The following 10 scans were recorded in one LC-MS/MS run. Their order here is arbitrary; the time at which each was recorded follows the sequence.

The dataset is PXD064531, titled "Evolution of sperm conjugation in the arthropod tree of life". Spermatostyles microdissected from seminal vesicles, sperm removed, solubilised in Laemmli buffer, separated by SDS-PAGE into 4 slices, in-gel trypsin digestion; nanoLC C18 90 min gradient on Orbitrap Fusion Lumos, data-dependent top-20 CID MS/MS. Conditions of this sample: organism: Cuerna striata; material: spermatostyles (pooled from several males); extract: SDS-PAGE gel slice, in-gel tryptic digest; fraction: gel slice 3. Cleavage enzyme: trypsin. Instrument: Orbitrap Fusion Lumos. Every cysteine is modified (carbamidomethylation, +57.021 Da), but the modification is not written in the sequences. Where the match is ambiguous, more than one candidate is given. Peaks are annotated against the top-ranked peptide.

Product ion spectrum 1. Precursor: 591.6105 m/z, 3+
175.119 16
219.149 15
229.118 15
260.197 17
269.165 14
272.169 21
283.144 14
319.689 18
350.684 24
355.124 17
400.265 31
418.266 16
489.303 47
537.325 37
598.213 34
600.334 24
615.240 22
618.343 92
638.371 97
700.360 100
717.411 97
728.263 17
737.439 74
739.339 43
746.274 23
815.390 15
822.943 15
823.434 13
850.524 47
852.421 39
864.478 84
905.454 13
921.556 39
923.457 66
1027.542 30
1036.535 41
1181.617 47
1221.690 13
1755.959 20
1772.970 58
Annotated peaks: 260.197 y2+ | 418.266 y4+ | 489.303 y5+ | 618.343 y6+ | 717.411 y7+ | 864.478 y8+ | 1027.542 y9+ | 615.240 b7+ | 746.274 b8+ | 600.334 y6-H2O+ | 355.124 b4-NH3+ | 598.213 b7-NH3+ | 728.263 b8-H2O+
Proposed sequence: QGDAADGMYFVEAGTIK, 99%
Elution time: 83.6 minutes

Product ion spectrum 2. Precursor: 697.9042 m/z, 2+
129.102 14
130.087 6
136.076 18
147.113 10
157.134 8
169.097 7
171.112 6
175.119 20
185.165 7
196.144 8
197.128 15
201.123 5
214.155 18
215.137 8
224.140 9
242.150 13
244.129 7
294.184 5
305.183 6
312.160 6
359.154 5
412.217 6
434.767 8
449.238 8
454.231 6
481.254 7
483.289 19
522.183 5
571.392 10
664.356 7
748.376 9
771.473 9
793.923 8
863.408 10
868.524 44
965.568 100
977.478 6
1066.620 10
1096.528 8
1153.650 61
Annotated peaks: 175.119 y1+ | 571.392 y5+ | 771.473 y7+ | 868.524 y8+ | 434.767 y8++ | 965.568 y9+ | 483.289 y9++ | 1066.620 y10+ | 1153.650 y11+ | 242.150 b2+ | 224.140 b2-H2O+ | 312.160 b3-NH3+ | 412.217 b4-H2O+ | 214.155 a2+ | 169.097 PA internal | 171.112 LG internal | 201.123 LS internal
Proposed sequence: QLSTPPAELLGLR, 99%
Elution time: 88.0 minutes

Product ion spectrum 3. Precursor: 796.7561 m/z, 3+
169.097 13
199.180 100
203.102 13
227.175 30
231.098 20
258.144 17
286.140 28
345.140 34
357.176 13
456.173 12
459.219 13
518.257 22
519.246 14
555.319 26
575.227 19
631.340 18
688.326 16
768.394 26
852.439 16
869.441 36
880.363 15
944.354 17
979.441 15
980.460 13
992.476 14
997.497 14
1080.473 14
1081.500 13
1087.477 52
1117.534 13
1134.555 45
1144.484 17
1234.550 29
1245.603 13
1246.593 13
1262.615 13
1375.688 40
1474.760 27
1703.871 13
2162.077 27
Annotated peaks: 518.257 y4+ | 631.340 y5+ | 768.394 y6+ | 869.441 y7+ | 997.497 y8+ | 1134.555 y9+ | 1262.615 y10+ | 1375.688 y11+ | 1474.760 y12+ | 2162.077 y18+ | 227.175 b2+ | 258.144 y2-NH3+ | 980.460 y8-NH3+ | 1117.534 y9-NH3+ | 1245.603 y10-NH3+ | 199.180 a2+ | 203.102 TE-CO internal | 231.098 TE internal | 345.140 TQD internal | 357.176 QDI internal
Proposed sequence: IITETQDIVLQHQTHINEQK, 99%
Elution time: 64.1 minutes

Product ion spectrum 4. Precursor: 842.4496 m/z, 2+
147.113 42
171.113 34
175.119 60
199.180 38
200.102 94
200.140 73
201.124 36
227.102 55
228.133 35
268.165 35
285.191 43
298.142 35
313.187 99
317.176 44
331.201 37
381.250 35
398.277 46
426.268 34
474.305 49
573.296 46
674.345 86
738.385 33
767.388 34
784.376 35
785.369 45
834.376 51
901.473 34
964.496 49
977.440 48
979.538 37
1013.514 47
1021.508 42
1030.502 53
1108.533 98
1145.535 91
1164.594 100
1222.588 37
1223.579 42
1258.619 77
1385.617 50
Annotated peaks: 147.113 y1+ | 573.296 y7+ | 674.345 y8+ | 901.473 y10+ | 1030.502 y11+ | 1145.535 y12+ | 1258.619 y13+ | 200.102 b3+ | 313.187 b4+ | 426.268 b5+ | 785.369 y9-NH3+ | 285.191 a4+ | 398.277 a5+
Proposed sequence: GAALLIDEVQTGGGPTGK, 99%
Elution time: 77.0 minutes

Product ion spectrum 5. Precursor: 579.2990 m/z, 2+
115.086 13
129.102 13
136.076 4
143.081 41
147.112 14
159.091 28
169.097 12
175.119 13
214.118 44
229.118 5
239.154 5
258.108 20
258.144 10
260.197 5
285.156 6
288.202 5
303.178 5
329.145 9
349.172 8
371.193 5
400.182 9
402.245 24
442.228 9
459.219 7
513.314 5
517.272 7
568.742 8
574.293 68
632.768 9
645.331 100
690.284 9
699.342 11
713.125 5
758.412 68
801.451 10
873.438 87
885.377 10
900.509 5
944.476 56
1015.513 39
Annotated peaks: 175.119 y1+ | 288.202 y2+ | 402.245 y3+ | 517.272 y4+ | 574.293 y5+ | 645.331 y6+ | 758.412 y7+ | 873.438 y8+ | 944.476 y9+ | 1015.513 y10+ | 143.081 b2+ | 214.118 b3+ | 285.156 b4+ | 400.182 b5+ | 115.086 a2+ | 229.118 DL internal | 258.108 AAD internal | 329.145 AAAD internal | 371.193 AADL internal
Proposed sequence: AAAADLAGDNIR, 99%
Elution time: 49.4 minutes

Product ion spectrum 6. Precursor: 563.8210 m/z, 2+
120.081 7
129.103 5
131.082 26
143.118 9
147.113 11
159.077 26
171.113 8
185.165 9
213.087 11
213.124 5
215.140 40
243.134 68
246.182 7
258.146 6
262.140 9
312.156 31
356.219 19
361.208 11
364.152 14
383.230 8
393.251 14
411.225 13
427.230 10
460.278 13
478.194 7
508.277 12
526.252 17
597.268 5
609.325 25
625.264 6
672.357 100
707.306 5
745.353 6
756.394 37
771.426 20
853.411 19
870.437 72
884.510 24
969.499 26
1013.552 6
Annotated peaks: 147.113 y1+ | 262.140 y2+ | 361.208 y3+ | 460.278 y4+ | 672.357 y6+ | 771.426 y7+ | 884.510 y8+ | 1013.552 y9+ | 243.134 b2+ | 356.219 b3+ | 129.103 y1-H2O+ | 215.140 a2+ | 213.087 PD internal | 312.156 VPD internal | 411.225 VPDV internal | 526.252 PDVVD internal
Proposed sequence: LELVPDVVDK, 99%
Apparently also in the isolation window: SAVNFTDFVK (2+), giving 159.077 b2+ | 246.182 y2+ | 258.146 b3+ | 393.251 y3+ | 508.277 y4+ | 609.325 y5+ | 756.394 y6+ | 870.437 y7+ | 969.499 y8+
Elution time: 80.0 minutes

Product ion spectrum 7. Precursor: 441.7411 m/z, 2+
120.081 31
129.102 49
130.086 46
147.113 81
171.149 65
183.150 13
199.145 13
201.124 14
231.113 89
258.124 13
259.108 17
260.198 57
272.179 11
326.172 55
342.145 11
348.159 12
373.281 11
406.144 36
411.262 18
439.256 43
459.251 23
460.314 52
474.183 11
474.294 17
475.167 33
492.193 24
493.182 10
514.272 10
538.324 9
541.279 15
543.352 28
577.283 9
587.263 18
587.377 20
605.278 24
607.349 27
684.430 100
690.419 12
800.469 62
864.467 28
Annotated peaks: 147.113 y1+ | 260.198 y2+ | 373.281 y3+ | 460.314 y4+ | 607.349 y5+ | 129.102 y1-H2O+ | 130.086 y1-NH3+ | 543.352 y5-CH4SO+ | 690.419 y6-CH4SO+ | 258.124 b2-H2O+ | 259.108 b2-NH3+ | 406.144 b3-NH3+ | 492.193 b4-H2O+ | 605.278 b5-H2O+ | 348.159 M[+15.9949]SL internal | 120.081 immonium F
Proposed sequence: QFM[+15.9949]SLLK, 99%
Elution time: 75.4 minutes

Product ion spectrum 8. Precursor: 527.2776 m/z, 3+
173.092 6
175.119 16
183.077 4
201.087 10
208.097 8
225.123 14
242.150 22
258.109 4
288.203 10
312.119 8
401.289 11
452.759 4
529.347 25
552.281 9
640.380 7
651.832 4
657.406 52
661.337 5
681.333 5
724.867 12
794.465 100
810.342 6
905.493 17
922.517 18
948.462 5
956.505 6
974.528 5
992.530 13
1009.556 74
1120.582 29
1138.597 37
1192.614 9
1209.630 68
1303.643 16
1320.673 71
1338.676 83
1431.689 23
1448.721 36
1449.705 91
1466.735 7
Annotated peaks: 175.119 y1+ | 288.203 y2+ | 401.289 y3+ | 529.347 y4+ | 657.406 y5+ | 794.465 y6+ | 922.517 y7+ | 1009.556 y8+ | 1138.597 y9+ | 1209.630 y10+ | 1338.676 y11+ | 1466.735 y12+ | 242.150 b2+ | 640.380 y5-NH3+ | 905.493 y7-NH3+ | 992.530 y8-NH3+ | 1120.582 y9-H2O+ | 1192.614 y10-NH3+ | 1320.673 y11-H2O+ | 1448.721 y12-H2O+ | 1449.705 y12-NH3+ | 724.867 y12-H2O++ | 225.123 b2-NH3+ | 173.092 EA-CO internal | 183.077 EA-H2O internal | 201.087 EA internal | 258.109 QE internal
Proposed sequence: LQEAESQHQQLLR, 99%
Elution time: 44.3 minutes

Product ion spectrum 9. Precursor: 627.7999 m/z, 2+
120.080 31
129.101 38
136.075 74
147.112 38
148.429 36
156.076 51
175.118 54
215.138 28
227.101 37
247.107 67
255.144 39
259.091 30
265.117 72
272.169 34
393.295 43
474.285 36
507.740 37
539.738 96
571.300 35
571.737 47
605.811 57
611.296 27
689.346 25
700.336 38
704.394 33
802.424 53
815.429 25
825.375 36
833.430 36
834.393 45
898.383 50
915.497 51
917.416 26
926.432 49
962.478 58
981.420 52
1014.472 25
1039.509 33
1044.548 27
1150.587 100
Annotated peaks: 147.112 y1+ | 474.285 y4+ | 704.394 y6+ | 833.430 y7+ | 962.478 y8+ | 129.101 y1-H2O+ | 815.429 y7-H2O+ | 265.117 a2+ | 136.075 immonium Y
Proposed sequence: EYEEMVDVIK, 99%
Elution time: 74.5 minutes

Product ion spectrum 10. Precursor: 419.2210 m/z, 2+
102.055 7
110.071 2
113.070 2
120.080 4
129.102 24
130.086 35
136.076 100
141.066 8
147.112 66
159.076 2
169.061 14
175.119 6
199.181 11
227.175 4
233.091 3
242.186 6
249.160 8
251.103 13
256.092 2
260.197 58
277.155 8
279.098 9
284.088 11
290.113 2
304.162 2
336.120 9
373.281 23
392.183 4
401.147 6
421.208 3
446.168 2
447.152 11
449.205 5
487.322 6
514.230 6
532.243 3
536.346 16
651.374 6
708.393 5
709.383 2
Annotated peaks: 147.112 y1+ | 260.197 y2+ | 373.281 y3+ | 536.346 y4+ | 651.374 y5+ | 708.393 y6+ | 129.102 y1-H2O+ | 130.086 y1-NH3+ | 242.186 y2-H2O+ | 169.061 b2-H2O+ | 284.088 b3-H2O+ | 447.152 b4-H2O+ | 102.055 a1+ | 159.076 a2+ | 199.181 II-CO internal | 227.175 II internal | 249.160 YI-CO internal | 251.103 DY-CO internal | 277.155 YI internal | 279.098 DY internal | 336.120 GDY internal | 392.183 DYI internal | 449.205 GDYI internal | 136.076 immonium Y
Proposed sequence: EGDYIIK, 99%
Elution time: 49.2 minutes